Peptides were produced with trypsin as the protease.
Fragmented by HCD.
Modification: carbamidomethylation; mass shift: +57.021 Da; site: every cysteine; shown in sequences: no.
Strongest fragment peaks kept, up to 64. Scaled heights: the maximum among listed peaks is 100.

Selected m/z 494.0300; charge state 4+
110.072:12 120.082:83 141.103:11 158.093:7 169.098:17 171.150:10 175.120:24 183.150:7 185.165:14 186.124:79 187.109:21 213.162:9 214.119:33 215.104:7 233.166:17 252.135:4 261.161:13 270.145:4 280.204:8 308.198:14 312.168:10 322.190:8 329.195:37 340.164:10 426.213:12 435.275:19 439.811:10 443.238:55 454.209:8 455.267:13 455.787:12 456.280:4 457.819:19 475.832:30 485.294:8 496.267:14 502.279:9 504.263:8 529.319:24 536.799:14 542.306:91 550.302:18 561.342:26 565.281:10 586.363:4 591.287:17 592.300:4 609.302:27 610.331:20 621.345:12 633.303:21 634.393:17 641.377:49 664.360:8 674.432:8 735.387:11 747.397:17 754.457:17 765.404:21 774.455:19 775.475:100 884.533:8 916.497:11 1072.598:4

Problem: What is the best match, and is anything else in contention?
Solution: RTTHPATPPIFLVVNPGR (0.90)

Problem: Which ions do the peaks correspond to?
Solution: 110.07 [imm H]; 120.08 [imm F]; 158.09 [y1-NH3]; 175.12 [y1]; 252.14 [int(PAT-H2O)]; 270.15 [int(PAT)]; 308.20 [int(PPI)]; 312.17 [y3-NH3]; 329.20 [y3]; 340.16 [int(TTH)]; 426.21 [y4-NH3]; 443.24 [y4]; 455.27 [int(PPIF)]; 496.27 [b4]; 536.80 [b10^2]; 542.31 [y5]; 610.33 [b11^2]; 641.38 [y6]; 664.36 [b6]; 747.40 [b7-H2O]; 754.46 [y7]; 765.40 [b7]; 1072.60 [b10]

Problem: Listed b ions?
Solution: b4, b6, b7, b10 and b11.

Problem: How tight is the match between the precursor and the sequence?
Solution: m/z (calc) = 494.0324; error = -4.9 ppm.